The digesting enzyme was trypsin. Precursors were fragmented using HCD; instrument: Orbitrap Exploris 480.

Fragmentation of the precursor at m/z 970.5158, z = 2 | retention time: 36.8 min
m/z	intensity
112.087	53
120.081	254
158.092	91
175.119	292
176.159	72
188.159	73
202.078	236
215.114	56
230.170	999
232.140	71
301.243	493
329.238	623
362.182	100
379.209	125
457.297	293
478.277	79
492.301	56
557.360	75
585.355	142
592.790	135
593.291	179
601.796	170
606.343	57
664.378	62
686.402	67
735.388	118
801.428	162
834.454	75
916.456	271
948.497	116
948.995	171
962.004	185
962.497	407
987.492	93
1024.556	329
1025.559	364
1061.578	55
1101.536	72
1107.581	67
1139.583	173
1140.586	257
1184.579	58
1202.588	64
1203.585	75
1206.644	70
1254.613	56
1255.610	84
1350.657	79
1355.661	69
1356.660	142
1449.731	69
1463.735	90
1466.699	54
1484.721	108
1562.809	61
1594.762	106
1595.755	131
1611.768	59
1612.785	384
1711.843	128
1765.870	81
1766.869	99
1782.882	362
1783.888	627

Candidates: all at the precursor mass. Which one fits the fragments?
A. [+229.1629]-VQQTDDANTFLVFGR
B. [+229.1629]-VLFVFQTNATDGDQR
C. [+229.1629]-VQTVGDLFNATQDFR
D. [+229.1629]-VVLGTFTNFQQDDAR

Best fit: A

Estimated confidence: 90%
Labelled peaks: 175.119 (y1), 232.140 (y2), 379.209 (y3), 478.277 (y4), 1024.556 (y9), 1139.583 (y10), 1254.613 (y11), 1355.661 (y12), 1611.768 (y14), 329.238 (b1), 457.297 (b2), 585.355 (b3), 686.402 (b4), 801.428 (b5), 916.456 (b6), 987.492 (b7), 1101.536 (b8), 1202.588 (b9), 158.092 (y1-NH3), 215.114 (y2-NH3), 362.182 (y3-NH3), 1466.699 (y13-NH3), 1184.579 (b9-H2O), 301.243 (a1), 557.360 (a3), 112.087 (immonium R-NH3), 120.081 (immonium F), 230.170 (whole tag), 1025.559 (y9 isotope), 1203.585 (b9 isotope), 1255.610 (y11 isotope)